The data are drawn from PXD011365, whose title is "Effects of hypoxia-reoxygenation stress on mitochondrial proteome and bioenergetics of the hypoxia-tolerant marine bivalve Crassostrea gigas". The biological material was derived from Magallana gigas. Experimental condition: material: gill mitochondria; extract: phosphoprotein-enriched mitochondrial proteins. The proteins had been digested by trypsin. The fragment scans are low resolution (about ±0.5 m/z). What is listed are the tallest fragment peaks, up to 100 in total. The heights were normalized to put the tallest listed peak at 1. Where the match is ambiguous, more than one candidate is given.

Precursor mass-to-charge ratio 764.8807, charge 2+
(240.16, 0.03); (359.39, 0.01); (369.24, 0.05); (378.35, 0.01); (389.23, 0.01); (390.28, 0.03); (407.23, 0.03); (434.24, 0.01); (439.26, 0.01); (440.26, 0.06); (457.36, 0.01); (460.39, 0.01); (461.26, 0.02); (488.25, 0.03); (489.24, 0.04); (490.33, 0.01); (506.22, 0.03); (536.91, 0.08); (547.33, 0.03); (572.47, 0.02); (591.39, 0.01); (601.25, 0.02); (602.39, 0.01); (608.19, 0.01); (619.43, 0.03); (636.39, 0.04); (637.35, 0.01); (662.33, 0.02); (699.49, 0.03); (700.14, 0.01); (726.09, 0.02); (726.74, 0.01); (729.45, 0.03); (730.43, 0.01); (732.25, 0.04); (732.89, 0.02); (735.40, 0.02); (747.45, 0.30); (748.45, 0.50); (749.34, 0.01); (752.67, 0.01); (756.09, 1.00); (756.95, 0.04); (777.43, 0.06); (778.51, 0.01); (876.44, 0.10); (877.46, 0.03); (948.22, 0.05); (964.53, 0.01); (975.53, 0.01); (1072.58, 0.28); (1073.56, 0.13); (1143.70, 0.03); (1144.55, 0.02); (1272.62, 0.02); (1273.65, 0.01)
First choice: QQEAPVVDDLGTEK (prob. 99%)
Modifications: none
Matched intensity: 57%
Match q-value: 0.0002
Observed mass: 1527.747 Da
Assignments:
* 756.09 = parent-H2O²⁺
* 1072.58 = y10
* 1073.56 = y10 M+1
* 876.44 = y8
* 536.91 = y10²⁺
* 777.43 = y7
* 440.26 = b4-NH3
* 369.24 = b3-NH3
* 636.39 = b6-NH3
* 488.25 = y9²⁺
* 1143.70 = y11
* 877.46 = y8 M+1
* 240.16 = b2-NH3
* 547.33 = y5
* 735.40 = b7-NH3
* 1144.55 = y11 M+1
* 778.51 = y7 M+1
* 637.35 = b6-NH3 M+1